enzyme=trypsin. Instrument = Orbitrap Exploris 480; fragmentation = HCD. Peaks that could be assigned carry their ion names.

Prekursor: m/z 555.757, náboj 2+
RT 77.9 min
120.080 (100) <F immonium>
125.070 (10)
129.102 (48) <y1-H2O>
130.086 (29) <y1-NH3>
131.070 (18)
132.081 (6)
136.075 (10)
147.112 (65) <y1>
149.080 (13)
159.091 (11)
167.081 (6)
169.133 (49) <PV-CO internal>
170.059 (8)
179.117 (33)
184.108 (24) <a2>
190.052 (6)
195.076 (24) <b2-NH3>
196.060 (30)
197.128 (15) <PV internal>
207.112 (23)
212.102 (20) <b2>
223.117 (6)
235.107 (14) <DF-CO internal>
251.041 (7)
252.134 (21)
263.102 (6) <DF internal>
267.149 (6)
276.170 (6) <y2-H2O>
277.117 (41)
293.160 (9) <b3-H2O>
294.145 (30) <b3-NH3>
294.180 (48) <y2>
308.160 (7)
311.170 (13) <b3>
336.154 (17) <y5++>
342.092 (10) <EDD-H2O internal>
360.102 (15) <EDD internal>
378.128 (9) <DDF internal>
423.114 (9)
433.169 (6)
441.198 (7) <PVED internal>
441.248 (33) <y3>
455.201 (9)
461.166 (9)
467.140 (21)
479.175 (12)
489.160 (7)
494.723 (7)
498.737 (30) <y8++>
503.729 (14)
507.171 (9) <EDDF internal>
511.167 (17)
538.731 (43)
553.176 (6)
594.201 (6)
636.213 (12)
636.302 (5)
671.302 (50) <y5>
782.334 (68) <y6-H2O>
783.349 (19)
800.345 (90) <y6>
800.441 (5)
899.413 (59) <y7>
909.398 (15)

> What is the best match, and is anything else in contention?
1. NPVEDDFFK [99%]

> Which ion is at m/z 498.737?
The ion y8++ accounts for m/z 498.737: the last 8 residues (PVEDDFFK), charge 2+.

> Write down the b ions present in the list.
b2 and b3.

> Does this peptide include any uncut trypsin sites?
No.